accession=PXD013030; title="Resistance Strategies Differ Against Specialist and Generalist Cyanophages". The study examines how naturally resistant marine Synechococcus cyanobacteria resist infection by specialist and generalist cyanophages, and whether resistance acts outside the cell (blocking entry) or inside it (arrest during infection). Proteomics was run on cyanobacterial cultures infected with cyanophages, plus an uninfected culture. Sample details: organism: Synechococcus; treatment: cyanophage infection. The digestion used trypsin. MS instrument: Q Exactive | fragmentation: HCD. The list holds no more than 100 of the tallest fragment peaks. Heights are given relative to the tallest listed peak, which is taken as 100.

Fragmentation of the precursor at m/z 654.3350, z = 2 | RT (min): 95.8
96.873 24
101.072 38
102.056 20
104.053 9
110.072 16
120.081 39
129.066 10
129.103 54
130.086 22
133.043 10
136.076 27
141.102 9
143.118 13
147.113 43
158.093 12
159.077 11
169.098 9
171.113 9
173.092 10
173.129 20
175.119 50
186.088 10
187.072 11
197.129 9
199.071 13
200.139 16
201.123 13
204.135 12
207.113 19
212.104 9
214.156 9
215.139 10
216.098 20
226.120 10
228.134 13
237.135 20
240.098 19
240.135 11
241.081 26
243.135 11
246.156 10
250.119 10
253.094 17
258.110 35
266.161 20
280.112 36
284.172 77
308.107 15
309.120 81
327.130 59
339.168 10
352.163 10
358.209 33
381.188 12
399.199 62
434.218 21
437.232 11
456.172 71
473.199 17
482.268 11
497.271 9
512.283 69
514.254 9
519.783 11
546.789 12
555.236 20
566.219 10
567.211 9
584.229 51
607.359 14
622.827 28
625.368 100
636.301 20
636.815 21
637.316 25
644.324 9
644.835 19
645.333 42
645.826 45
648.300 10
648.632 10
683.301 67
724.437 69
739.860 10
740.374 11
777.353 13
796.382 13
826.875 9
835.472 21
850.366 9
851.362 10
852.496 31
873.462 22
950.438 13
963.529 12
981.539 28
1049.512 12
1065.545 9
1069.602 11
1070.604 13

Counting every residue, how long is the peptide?
It has 11 residues.

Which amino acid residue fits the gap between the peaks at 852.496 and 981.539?
Difference 129.043, in line with glutamate (E) (residue mass 129.043).

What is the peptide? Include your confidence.
* (pyro)-QSQEQVIIDHK [0.99]

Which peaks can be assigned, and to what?
- Imm-Q, 101.072
- Imm-E, 102.056
- Imm-H, 110.072
- y1-H2O, 129.103
- y1-NH3, 130.086
- y1, 147.113
- b2, 199.071
- internal QV-CO, 200.139
- internal SQ, 216.098
- internal QV, 228.134
- internal QE-H2O, 240.098
- internal DH, 253.094
- internal QE, 258.110
- y2-H2O, 266.161
- y2, 284.172
- b3-H2O, 309.120
- b3, 327.130
- y3-H2O, 381.188
- y3, 399.199
- b4, 456.172
- internal SQEQ, 473.199
- y8-H2O++, 482.268
- y4, 512.283
- y9-NH3++, 546.789
- b5-H2O, 566.219
- b5, 584.229
- y5-H2O, 607.359
- y5, 625.368
- precursor-H2O++, 645.333
- precursor-NH3++, 645.826
- b6, 683.301
- y6, 724.437
- b7, 796.382
- y7-NH3, 835.472
- y7, 852.496
- y8-H2O, 963.529
- y8, 981.539

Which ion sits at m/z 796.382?
For m/z 796.382, the assignment is b7: the first 7 residues (QSQEQVI), charge 1+.

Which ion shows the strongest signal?
The peak at m/z 625.368 is assigned to y5, which represents the last 5 residues (IIDHK), charge 1+.

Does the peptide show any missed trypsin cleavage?
It has none.

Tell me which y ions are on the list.
y1, y2, y3, y4, y5, y6, y7 and y8.